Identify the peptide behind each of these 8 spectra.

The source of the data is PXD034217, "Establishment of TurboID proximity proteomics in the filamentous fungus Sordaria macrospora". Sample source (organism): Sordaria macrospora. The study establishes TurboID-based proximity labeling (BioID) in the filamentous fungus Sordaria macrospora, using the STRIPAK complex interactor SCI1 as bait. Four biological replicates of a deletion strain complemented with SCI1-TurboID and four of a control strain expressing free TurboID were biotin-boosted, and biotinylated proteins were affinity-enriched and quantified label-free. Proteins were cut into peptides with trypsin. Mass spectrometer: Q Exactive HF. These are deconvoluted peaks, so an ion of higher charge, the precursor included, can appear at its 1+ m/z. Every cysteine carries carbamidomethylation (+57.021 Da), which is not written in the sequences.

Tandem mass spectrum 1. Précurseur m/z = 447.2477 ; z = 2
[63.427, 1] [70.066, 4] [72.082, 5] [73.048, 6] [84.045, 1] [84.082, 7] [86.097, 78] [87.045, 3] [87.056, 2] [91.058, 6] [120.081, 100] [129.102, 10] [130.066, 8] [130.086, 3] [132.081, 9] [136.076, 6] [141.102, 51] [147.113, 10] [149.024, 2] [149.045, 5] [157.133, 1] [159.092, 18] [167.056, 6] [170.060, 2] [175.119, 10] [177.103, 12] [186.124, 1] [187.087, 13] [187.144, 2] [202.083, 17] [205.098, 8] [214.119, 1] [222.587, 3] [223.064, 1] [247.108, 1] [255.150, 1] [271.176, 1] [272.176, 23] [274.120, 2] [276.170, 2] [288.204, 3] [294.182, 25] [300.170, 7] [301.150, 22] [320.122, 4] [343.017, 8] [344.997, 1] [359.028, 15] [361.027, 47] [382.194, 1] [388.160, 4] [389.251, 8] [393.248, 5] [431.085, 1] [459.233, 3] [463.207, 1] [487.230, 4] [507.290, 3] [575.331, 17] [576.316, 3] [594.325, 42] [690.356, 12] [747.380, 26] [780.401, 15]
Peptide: LWSNVFK
Confidence: secure
Explained intensity: 61%; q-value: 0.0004; Neutral mass: 892.481 Da; Residues whose order the peaks leave open: none
Matched peaks:
[63.427, 1][?] [70.066, 4][?] [72.082, 5][imm V] [73.048, 6][?] [84.045, 1][?] [84.082, 7][imm K-17] [86.097, 78][imm L/I] [87.045, 3][?] [87.056, 2][imm N] [91.058, 6][?] [120.081, 100][imm F] [129.102, 10][y1-18] [130.066, 8][?] [130.086, 3][y1-17] [132.081, 9][?] [136.076, 6][?] [141.102, 51][?] [147.113, 10][y1] [149.024, 2][?] [149.045, 5][?] [157.133, 1][?] [159.092, 18][imm W] [167.056, 6][?] [170.060, 2][?] [175.119, 10][?] [177.103, 12][?] [186.124, 1][internal-NV-28] [187.087, 13][?] [187.144, 2][?] [202.083, 17][internal-SN] [205.098, 8][?] [214.119, 1][internal-NV] [222.587, 3][?] [223.064, 1][?] [247.108, 1][?] [255.150, 1][?] [271.176, 1][?] [272.176, 23][a2] [274.120, 2][internal-WS] [276.170, 2][y2-18] [288.204, 3][?] [294.182, 25][y2] [300.170, 7][b2] [301.150, 22][internal-SNV] [320.122, 4][?] [343.017, 8][?] [344.997, 1][?] [359.028, 15][?] [361.027, 47][?] [382.194, 1][y6-17^2+] [388.160, 4][internal-WSN] [389.251, 8][?] [393.248, 5][y3] [431.085, 1][?] [459.233, 3][?] [463.207, 1][?] [487.230, 4][internal-WSNV] [507.290, 3][y4] [575.331, 17][?] [576.316, 3][y5-18] [594.325, 42][y5] [690.356, 12][?] [747.380, 26][b6] [780.401, 15][y6]

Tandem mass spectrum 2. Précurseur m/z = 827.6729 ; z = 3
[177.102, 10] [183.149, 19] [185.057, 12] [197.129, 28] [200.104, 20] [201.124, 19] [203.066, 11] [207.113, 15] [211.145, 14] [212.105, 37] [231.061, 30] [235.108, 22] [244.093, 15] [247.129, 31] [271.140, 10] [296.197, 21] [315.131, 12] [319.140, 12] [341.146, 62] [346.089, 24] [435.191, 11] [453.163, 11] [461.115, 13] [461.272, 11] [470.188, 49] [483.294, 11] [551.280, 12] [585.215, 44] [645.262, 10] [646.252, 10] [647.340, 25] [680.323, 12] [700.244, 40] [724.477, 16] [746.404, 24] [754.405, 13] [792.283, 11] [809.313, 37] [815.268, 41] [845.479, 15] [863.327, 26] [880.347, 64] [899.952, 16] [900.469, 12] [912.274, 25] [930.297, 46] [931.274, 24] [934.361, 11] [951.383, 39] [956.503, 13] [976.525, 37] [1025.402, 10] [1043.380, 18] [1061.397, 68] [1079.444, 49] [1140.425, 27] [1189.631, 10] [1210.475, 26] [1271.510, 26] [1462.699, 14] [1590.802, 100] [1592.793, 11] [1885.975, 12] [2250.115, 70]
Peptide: YAAEMNEAAQMPLPNEEDDDDL
Confidence: probable
Explained intensity: 46%; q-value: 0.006; Neutral mass: 2479.997 Da; Residues whose order the peaks leave open: Y1-A2, A3-E4, M5-E7, P12-L13, P14-D20, D21-L22
Matched peaks:
[177.102, 10][?] [183.149, 19][?] [185.057, 12][?] [197.129, 28][?] [200.104, 20][?] [201.124, 19][?] [203.066, 11][?] [207.113, 15][a2] [211.145, 14][?] [212.105, 37][?] [231.061, 30][?] [235.108, 22][b2] [244.093, 15][?] [247.129, 31][y2] [271.140, 10][internal-AAQ] [296.197, 21][?] [315.131, 12][internal-NEA] [319.140, 12][?] [341.146, 62][internal-PNE] [346.089, 24][internal-DDD] [435.191, 11][b4] [453.163, 11][?] [461.115, 13][internal-DDDD] [461.272, 11][?] [470.188, 49][internal-PNEE] [483.294, 11][?] [551.280, 12][internal-PLPNE] [585.215, 44][internal-PNEED] [645.262, 10][?] [646.252, 10][?] [647.340, 25][?] [680.323, 12][internal-PLPNEE] [700.244, 40][internal-PNEEDD] [724.477, 16][?] [746.404, 24][?] [754.405, 13][?] [792.283, 11][b7-17] [809.313, 37][b7] [815.268, 41][?] [845.479, 15][?] [863.327, 26][b8-17] [880.347, 64][b8] [899.952, 16][?] [900.469, 12][?] [912.274, 25][?] [930.297, 46][?] [931.274, 24][?] [934.361, 11][b9-17] [951.383, 39][b9] [956.503, 13][?] [976.525, 37][?] [1025.402, 10][?] [1043.380, 18][y9-18] [1061.397, 68][y9] [1079.444, 49][b10] [1140.425, 27][?] [1189.631, 10][?] [1210.475, 26][b11] [1271.510, 26][y11] [1462.699, 14][?] [1590.802, 100][?] [1592.793, 11][?] [1885.975, 12][?] [2250.115, 70][?]

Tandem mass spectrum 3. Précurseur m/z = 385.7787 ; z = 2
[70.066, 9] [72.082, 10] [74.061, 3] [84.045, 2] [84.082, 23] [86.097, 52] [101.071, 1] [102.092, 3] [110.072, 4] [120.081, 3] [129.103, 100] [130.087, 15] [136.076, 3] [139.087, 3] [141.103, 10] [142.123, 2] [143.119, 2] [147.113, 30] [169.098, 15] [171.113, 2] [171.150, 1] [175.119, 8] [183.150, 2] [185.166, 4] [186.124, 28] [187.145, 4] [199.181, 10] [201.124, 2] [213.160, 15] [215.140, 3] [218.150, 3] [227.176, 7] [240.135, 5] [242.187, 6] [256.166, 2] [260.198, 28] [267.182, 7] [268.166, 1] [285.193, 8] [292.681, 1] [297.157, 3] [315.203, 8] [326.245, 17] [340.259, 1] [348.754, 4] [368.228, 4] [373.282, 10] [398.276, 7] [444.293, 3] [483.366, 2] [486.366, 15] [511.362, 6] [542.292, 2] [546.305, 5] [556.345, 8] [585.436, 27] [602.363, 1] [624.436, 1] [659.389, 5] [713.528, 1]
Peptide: GKVLILK
Confidence: secure
Explained intensity: 79%; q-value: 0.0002; Neutral mass: 769.543 Da; Residues whose order the peaks leave open: none
Matched peaks:
[70.066, 9][?] [72.082, 10][imm V] [74.061, 3][?] [84.045, 2][?] [84.082, 23][imm K-17] [86.097, 52][imm L/I] [101.071, 1][?] [102.092, 3][?] [110.072, 4][?] [120.081, 3][?] [129.103, 100][y1-18] [130.087, 15][y1-17] [136.076, 3][?] [139.087, 3][?] [141.103, 10][?] [142.123, 2][?] [143.119, 2][?] [147.113, 30][y1] [169.098, 15][b2-17] [171.113, 2][?] [171.150, 1][?] [175.119, 8][?] [183.150, 2][?] [185.166, 4][internal-VL-28] [186.124, 28][b2] [187.145, 4][?] [199.181, 10][internal-LI-28] [201.124, 2][?] [213.160, 15][internal-VL] [215.140, 3][?] [218.150, 3][?] [227.176, 7][internal-LI] [240.135, 5][?] [242.187, 6][y2-18] [256.166, 2][?] [260.198, 28][y2] [267.182, 7][b3-18] [268.166, 1][b3-17] [285.193, 8][b3] [292.681, 1][?] [297.157, 3][?] [315.203, 8][?] [326.245, 17][internal-VLI] [340.259, 1][internal-LIL] [348.754, 4][y6-17^2+] [368.228, 4][?] [373.282, 10][y3] [398.276, 7][b4] [444.293, 3][?] [483.366, 2][a5] [486.366, 15][y4] [511.362, 6][b5] [542.292, 2][?] [546.305, 5][?] [556.345, 8][?] [585.436, 27][y5] [602.363, 1][?] [624.436, 1][?] [659.389, 5][?] [713.528, 1][y6]

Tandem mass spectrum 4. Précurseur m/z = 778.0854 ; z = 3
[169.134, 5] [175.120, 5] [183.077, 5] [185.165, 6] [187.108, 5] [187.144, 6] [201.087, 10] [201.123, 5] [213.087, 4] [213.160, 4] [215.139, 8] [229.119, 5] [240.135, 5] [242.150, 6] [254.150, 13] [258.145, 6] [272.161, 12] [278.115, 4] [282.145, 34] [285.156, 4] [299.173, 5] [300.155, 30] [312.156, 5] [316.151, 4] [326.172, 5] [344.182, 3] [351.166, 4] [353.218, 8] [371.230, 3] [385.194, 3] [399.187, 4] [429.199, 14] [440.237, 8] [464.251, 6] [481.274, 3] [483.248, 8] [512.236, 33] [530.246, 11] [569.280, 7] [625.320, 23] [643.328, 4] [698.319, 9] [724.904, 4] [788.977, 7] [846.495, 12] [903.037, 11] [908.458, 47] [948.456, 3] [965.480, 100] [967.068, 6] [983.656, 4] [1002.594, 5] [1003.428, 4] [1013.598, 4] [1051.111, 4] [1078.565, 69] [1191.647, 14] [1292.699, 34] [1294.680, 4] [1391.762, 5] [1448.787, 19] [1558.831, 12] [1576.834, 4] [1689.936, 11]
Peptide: [Acetyl]-ASVETLLQGVTILGPIEEHQR
Confidence: secure
Explained intensity: 82%; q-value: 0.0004; Neutral mass: 2331.234 Da; Residues whose order the peaks leave open: A1-S2, P15-I16, H19-Q20
Matched peaks:
[169.134, 5][?] [175.120, 5][y1] [183.077, 5][b2-18] [185.165, 6][?] [187.108, 5][internal-SV] [187.144, 6][internal-TL-28] [201.087, 10][b2] [201.123, 5][internal-VT] [213.087, 4][?] [213.160, 4][?] [215.139, 8][internal-TL] [229.119, 5][internal-VE] [240.135, 5][internal-GVT-18] [242.150, 6][internal-LQ] [254.150, 13][?] [258.145, 6][internal-GVT] [272.161, 12][a3] [278.115, 4][?] [282.145, 34][b3-18] [285.156, 4][internal-QGV] [299.173, 5][internal-LQG] [300.155, 30][b3] [312.156, 5][?] [316.151, 4][internal-SVE] [326.172, 5][internal-ETL-18] [344.182, 3][internal-ETL] [351.166, 4][?] [353.218, 8][?] [371.230, 3][internal-GVTI] [385.194, 3][?] [399.187, 4][?] [429.199, 14][b4] [440.237, 8][y3] [464.251, 6][?] [481.274, 3][?] [483.248, 8][y8^2+] [512.236, 33][b5-18] [530.246, 11][b5] [569.280, 7][y4] [625.320, 23][b6-18] [643.328, 4][b6] [698.319, 9][y5] [724.904, 4][y13^2+] [788.977, 7][?] [846.495, 12][?] [903.037, 11][?] [908.458, 47][y7] [948.456, 3][y8-17] [965.480, 100][y8] [967.068, 6][?] [983.656, 4][?] [1002.594, 5][?] [1003.428, 4][?] [1013.598, 4][?] [1051.111, 4][?] [1078.565, 69][y9] [1191.647, 14][y10] [1292.699, 34][y11] [1294.680, 4][?] [1391.762, 5][y12] [1448.787, 19][y13] [1558.831, 12][y14-18] [1576.834, 4][y14] [1689.936, 11][y15]

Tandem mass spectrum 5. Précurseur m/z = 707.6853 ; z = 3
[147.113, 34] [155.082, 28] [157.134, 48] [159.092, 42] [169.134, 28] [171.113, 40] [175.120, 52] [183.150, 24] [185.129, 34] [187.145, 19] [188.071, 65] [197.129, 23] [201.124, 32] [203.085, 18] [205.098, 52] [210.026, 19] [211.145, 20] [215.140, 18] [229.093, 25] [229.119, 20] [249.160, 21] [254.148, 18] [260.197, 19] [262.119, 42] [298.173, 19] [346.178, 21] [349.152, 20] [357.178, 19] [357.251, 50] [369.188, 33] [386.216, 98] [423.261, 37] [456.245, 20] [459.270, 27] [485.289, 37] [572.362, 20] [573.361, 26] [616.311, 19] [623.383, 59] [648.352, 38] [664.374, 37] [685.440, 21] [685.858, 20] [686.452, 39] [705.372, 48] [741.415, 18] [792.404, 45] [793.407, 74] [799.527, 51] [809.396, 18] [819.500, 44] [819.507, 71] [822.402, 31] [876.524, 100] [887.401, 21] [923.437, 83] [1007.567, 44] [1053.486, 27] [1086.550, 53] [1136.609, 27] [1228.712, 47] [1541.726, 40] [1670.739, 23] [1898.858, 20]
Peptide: GLADVEDEGVEMGPVTVYLK
Confidence: secure
Explained intensity: 19%; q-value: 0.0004; Neutral mass: 2120.034 Da; Residues whose order the peaks leave open: G1-L2, A3-D4, E6-V10, P14-V15, T16-V17
Matched peaks:
[147.113, 34][y1] [155.082, 28][?] [157.134, 48][?] [159.092, 42][?] [169.134, 28][?] [171.113, 40][b2] [175.120, 52][?] [183.150, 24][?] [185.129, 34][?] [187.145, 19][?] [188.071, 65][?] [197.129, 23][?] [201.124, 32][?] [203.085, 18][?] [205.098, 52][?] [210.026, 19][?] [211.145, 20][?] [215.140, 18][?] [229.093, 25][?] [229.119, 20][?] [249.160, 21][?] [254.148, 18][?] [260.197, 19][y2] [262.119, 42][?] [298.173, 19][?] [346.178, 21][?] [349.152, 20][?] [357.178, 19][b4] [357.251, 50][?] [369.188, 33][?] [386.216, 98][?] [423.261, 37][y3] [456.245, 20][b5] [459.270, 27][?] [485.289, 37][?] [572.362, 20][?] [573.361, 26][?] [616.311, 19][?] [623.383, 59][y5] [648.352, 38][?] [664.374, 37][?] [685.440, 21][?] [685.858, 20][?] [686.452, 39][?] [705.372, 48][?] [741.415, 18][?] [792.404, 45][?] [793.407, 74][?] [799.527, 51][?] [809.396, 18][?] [819.500, 44][y7] [819.507, 71][?] [822.402, 31][?] [876.524, 100][y8] [887.401, 21][?] [923.437, 83][?] [1007.567, 44][y9] [1053.486, 27][?] [1086.550, 53][?] [1136.609, 27][y10] [1228.712, 47][?] [1541.726, 40][?] [1670.739, 23][?] [1898.858, 20][?]

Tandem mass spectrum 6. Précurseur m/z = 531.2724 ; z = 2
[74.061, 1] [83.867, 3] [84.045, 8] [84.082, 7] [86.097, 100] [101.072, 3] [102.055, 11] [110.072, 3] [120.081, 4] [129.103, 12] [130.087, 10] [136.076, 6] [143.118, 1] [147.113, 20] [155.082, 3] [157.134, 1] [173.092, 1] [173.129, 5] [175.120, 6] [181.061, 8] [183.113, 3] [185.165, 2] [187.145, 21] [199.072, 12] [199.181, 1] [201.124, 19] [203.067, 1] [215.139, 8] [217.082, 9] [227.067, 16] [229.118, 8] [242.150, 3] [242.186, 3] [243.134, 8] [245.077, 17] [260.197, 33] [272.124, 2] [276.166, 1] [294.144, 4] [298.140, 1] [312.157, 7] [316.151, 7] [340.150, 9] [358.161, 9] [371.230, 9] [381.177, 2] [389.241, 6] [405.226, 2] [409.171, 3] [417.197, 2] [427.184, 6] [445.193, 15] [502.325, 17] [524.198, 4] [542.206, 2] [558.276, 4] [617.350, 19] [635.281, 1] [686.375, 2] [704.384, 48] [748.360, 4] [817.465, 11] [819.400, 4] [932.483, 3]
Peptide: EDLSDLEIK
Confidence: secure
Explained intensity: 79%; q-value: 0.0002; Neutral mass: 1060.530 Da; Residues whose order the peaks leave open: E1-D2
Matched peaks:
[74.061, 1][?] [83.867, 3][?] [84.045, 8][imm E-18] [84.082, 7][imm K-17] [86.097, 100][imm L/I] [101.072, 3][?] [102.055, 11][a1] [110.072, 3][?] [120.081, 4][?] [129.103, 12][y1-18] [130.087, 10][y1-17] [136.076, 6][?] [143.118, 1][?] [147.113, 20][y1] [155.082, 3][?] [157.134, 1][?] [173.092, 1][?] [173.129, 5][internal-LS-28] [175.120, 6][?] [181.061, 8][?] [183.113, 3][internal-LS-18] [185.165, 2][?] [187.145, 21][?] [199.072, 12][?] [199.181, 1][?] [201.124, 19][internal-LS] [203.067, 1][internal-SD] [215.139, 8][internal-LE-28] [217.082, 9][a2] [227.067, 16][b2-18] [229.118, 8][internal-DL] [242.150, 3][?] [242.186, 3][y2-18] [243.134, 8][internal-LE] [245.077, 17][b2] [260.197, 33][y2] [272.124, 2][?] [276.166, 1][?] [294.144, 4][?] [298.140, 1][internal-DLS-18] [312.157, 7][?] [316.151, 7][internal-DLS] [340.150, 9][b3-18] [358.161, 9][b3] [371.230, 9][y3-18] [381.177, 2][?] [389.241, 6][y3] [405.226, 2][?] [409.171, 3][?] [417.197, 2][a4] [427.184, 6][b4-18] [445.193, 15][b4] [502.325, 17][y4] [524.198, 4][?] [542.206, 2][b5-18] [558.276, 4][?] [617.350, 19][y5] [635.281, 1][?] [686.375, 2][y6-18] [704.384, 48][y6] [748.360, 4][?] [817.465, 11][y7] [819.400, 4][?] [932.483, 3][?]

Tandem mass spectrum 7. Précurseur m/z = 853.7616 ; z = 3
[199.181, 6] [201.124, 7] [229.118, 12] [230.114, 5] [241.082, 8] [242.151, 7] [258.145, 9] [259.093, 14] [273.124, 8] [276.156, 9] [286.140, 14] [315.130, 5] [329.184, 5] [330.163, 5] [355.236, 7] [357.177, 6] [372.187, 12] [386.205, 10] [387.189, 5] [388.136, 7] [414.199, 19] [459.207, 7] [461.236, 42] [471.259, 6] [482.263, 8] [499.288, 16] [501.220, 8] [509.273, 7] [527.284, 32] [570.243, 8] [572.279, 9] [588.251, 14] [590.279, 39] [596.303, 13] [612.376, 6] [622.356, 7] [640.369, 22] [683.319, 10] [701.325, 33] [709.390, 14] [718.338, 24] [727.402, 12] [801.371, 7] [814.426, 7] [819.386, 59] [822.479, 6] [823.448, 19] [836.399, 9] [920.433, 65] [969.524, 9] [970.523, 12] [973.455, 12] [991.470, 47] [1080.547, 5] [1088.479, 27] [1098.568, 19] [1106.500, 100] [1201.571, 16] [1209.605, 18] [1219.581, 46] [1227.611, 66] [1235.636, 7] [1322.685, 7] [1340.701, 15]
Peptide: LGDAGILSLEEEIIDATTQEGQEK
Confidence: secure
Explained intensity: 82%; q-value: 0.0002; Neutral mass: 2558.263 Da; Residues whose order the peaks leave open: L1-D3, L9-E10, G21-Q22, E23-K24
Matched peaks:
[199.181, 6][?] [201.124, 7][internal-LS] [229.118, 12][internal-ID] [230.114, 5][internal-TQ] [241.082, 8][internal-EE-18] [242.151, 7][internal-AGI] [258.145, 9][a3] [259.093, 14][internal-EE] [273.124, 8][?] [276.156, 9][y2] [286.140, 14][b3] [315.130, 5][internal-QEG] [329.184, 5][a4] [330.163, 5][?] [355.236, 7][internal-AGIL] [357.177, 6][b4] [372.187, 12][?] [386.205, 10][y3-18] [387.189, 5][y3-17] [388.136, 7][internal-EEE] [414.199, 19][b5] [459.207, 7][internal-SLEE] [461.236, 42][y4] [471.259, 6][?] [482.263, 8][?] [499.288, 16][a6] [501.220, 8][internal-LEEE] [509.273, 7][b6-18] [527.284, 32][b6] [570.243, 8][?] [572.279, 9][?] [588.251, 14][?] [590.279, 39][y5] [596.303, 13][?] [612.376, 6][a7] [622.356, 7][b7-18] [640.369, 22][b7] [683.319, 10][?] [701.325, 33][?] [709.390, 14][b8-18] [718.338, 24][y6] [727.402, 12][b8] [801.371, 7][y7-18] [814.426, 7][?] [819.386, 59][y7] [822.479, 6][b9-18] [823.448, 19][?] [836.399, 9][?] [920.433, 65][y8] [969.524, 9][b10] [970.523, 12][?] [973.455, 12][y9-18] [991.470, 47][y9] [1080.547, 5][?] [1088.479, 27][y10-18] [1098.568, 19][b11] [1106.500, 100][y10] [1201.571, 16][y11-18] [1209.605, 18][b12-18] [1219.581, 46][y11] [1227.611, 66][b12] [1235.636, 7][?] [1322.685, 7][b13-18] [1340.701, 15][b13]

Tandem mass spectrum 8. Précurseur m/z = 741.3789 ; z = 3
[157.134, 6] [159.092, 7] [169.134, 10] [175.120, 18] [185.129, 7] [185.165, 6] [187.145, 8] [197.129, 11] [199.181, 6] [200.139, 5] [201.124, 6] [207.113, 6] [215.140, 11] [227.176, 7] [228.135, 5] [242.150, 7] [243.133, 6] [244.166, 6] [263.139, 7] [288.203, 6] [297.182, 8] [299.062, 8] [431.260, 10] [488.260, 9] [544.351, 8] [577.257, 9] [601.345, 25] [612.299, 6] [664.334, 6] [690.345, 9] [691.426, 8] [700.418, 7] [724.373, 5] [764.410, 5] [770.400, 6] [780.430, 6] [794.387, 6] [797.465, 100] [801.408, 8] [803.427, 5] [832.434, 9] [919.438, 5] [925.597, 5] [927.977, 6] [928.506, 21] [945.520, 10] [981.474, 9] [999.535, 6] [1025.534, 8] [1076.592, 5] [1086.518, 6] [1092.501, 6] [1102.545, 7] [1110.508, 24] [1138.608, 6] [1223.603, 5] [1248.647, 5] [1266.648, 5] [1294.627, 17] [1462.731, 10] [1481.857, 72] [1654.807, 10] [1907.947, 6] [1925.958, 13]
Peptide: GSLNEHETIELAMPVLAQNR
Confidence: probable
Explained intensity: 38%; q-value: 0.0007; Neutral mass: 2221.115 Da; Residues whose order the peaks leave open: G1-I9, A17-N19
Matched peaks:
[157.134, 6][?] [159.092, 7][?] [169.134, 10][?] [175.120, 18][y1] [185.129, 7][?] [185.165, 6][?] [187.145, 8][?] [197.129, 11][?] [199.181, 6][?] [200.139, 5][?] [201.124, 6][?] [207.113, 6][?] [215.140, 11][?] [227.176, 7][?] [228.135, 5][?] [242.150, 7][?] [243.133, 6][?] [244.166, 6][?] [263.139, 7][?] [288.203, 6][?] [297.182, 8][?] [299.062, 8][?] [431.260, 10][?] [488.260, 9][y4] [544.351, 8][?] [577.257, 9][?] [601.345, 25][y5] [612.299, 6][b11^2+] [664.334, 6][?] [690.345, 9][?] [691.426, 8][?] [700.418, 7][y6] [724.373, 5][?] [764.410, 5][?] [770.400, 6][?] [780.430, 6][y7-17] [794.387, 6][?] [797.465, 100][y7] [801.408, 8][?] [803.427, 5][?] [832.434, 9][?] [919.438, 5][?] [925.597, 5][?] [927.977, 6][?] [928.506, 21][y8] [945.520, 10][?] [981.474, 9][b9] [999.535, 6][y9] [1025.534, 8][?] [1076.592, 5][?] [1086.518, 6][?] [1092.501, 6][b10-18] [1102.545, 7][?] [1110.508, 24][b10] [1138.608, 6][?] [1223.603, 5][b11] [1248.647, 5][?] [1266.648, 5][?] [1294.627, 17][b12] [1462.731, 10][?] [1481.857, 72][?] [1654.807, 10][?] [1907.947, 6][?] [1925.958, 13][?]